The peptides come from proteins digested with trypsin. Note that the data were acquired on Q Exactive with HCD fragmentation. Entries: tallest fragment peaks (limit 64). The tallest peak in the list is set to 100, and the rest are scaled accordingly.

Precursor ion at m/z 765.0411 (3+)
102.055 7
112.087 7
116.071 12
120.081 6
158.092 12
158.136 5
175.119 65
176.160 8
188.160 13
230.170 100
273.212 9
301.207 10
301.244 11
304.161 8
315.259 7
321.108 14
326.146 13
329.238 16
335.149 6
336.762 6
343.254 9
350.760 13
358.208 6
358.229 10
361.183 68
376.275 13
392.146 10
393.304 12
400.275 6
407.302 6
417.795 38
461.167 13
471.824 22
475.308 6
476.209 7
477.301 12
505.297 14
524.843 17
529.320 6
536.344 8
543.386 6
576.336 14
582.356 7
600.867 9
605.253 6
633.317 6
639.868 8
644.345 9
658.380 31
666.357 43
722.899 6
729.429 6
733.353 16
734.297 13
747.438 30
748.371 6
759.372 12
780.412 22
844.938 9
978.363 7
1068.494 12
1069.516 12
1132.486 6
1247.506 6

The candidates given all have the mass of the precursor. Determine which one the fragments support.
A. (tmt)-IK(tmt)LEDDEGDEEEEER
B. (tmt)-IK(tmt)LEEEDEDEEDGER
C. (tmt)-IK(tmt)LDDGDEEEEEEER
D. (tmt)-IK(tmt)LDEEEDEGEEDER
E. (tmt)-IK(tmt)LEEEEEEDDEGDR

B = (tmt)-IK(tmt)LEEEDEDEEDGER.

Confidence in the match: high
Peak identities: whole tag (230.170) | y3+ (361.183) | y1+ (175.119) | b7++ (658.380) | b4++ (471.824) | b9++ (780.412) | y6+ (734.297) | b2++ (350.760) | y1-NH3+ (158.092) | parent-NH3+++ (759.372) | b6++ (600.867) | b10++ (844.938) | b1+ (343.254) | b5++ (536.344) | y2+ (304.161) | y4+ (476.209) | y8+ (978.363) | imm. R-NH3 (112.087) | a1+ (315.259) | imm. E (102.055) | b3++ (407.302) | y5+ (605.253) | b8++ (722.899)